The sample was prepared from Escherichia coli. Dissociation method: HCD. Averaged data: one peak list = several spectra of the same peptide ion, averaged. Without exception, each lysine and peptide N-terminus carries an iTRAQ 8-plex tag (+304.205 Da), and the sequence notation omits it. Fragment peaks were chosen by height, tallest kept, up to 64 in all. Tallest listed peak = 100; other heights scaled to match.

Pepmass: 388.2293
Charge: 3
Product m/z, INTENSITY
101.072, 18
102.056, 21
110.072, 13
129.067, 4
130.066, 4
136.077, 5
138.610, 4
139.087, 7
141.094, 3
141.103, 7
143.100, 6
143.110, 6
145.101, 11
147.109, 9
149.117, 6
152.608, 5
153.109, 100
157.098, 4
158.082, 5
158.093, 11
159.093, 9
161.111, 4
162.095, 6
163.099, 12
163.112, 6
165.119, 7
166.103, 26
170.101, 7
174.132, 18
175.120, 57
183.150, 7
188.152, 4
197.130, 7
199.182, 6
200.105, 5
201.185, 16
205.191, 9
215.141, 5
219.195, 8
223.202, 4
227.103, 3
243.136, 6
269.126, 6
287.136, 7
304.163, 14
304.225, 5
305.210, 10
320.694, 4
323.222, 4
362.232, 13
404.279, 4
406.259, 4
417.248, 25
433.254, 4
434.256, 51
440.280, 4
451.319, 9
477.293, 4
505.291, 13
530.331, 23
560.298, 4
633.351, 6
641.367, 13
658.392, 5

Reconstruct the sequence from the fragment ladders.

Neutral mass 1161.666 Da (precursor m/z 388.2293, 3+).

The y ions, taken from the C-terminus, build up from water plus a proton (19.018):
y1 175.120: +156.102 = R
y2 304.163: +129.043 = E
y3 417.248: +113.085 = L/I
y4 530.331: +113.083 = L/I
y5 658.392: +128.061 = Q
From the last y ion to the intact peptide (MH+): 504.28 = a gap (could be A + E, or C + P, after taking off the terminal +304.21, in either order)

In the b series, reading runs from the N-terminus and begins at a proton (1.007):
b1 434.256: +433.249 = E with the terminal +304.21
b2 505.291: +71.035 = A
b3 633.351: +128.060 = Q

Match: EAQLLER, calculated mass 1161.666 Da. Note that the steps do not separate L from I.

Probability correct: 0.99
Peak assignments: [(175.120, "y(1)"), (434.256, "b(1)"), (417.248, "y(3)"), (530.331, "y(4)"), (102.056, "Imm-E"), (101.072, "Imm-Q"), (304.163, "y(2)"), (641.367, "y(5)-NH3"), (505.291, "b(2)"), (158.093, "y(1)-NH3"), (305.210, "tag ion"), (287.136, "y(2)-NH3"), (633.351, "b(3)"), (658.392, "y(5)"), (477.293, "a(2)"), (406.259, "a(1)"), (320.694, "y(5)-H2O++")]